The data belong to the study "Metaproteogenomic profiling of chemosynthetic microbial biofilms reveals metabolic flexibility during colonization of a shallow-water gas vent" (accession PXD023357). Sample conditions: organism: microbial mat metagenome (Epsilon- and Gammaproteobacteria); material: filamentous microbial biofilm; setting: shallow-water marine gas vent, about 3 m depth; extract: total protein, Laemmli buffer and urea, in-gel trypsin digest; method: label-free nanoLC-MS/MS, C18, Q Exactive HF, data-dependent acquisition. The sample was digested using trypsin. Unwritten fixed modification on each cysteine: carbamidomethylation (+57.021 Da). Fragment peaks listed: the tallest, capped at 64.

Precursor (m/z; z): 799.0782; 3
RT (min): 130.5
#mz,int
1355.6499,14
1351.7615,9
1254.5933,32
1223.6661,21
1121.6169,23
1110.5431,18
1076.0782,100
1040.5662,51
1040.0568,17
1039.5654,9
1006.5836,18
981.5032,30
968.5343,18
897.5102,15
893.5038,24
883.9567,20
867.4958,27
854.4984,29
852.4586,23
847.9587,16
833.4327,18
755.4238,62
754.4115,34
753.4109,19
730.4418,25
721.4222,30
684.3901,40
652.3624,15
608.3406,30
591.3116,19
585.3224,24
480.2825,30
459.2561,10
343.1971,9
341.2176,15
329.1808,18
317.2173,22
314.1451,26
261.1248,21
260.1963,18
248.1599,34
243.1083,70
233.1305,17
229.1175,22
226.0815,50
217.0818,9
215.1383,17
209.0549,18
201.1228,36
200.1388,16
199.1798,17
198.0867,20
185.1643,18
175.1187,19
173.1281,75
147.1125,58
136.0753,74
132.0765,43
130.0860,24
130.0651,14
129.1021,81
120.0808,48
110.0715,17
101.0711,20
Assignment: SIQNWTGTN(deam)GTLDIYAGDKLVK (confidence 0.85)
Mods: deamidation on N9
Molecular formula: C106H167N27O36
Share of listed intensity explained: 28%
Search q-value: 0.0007
Order not fixed by the main ion series: S1-I2, N4-W5, G7-L12, A16-V21
Fragment ions: 147.1125 = y1 +K, 730.4418 = y7, 893.5038 = y8 +Y, 1006.5836 = y9 +I, 1121.6169 = y10 +D, 833.4327 = y16^2, 883.9567 = y17^2 +T, 201.1228 = b2 +SI, 329.1808 = b3 +Q, 129.1021 = y1-H2O, 130.0860 = y1-NH3, 173.1281 = a2, 101.0711 = immonium Q, 136.0753 = immonium Y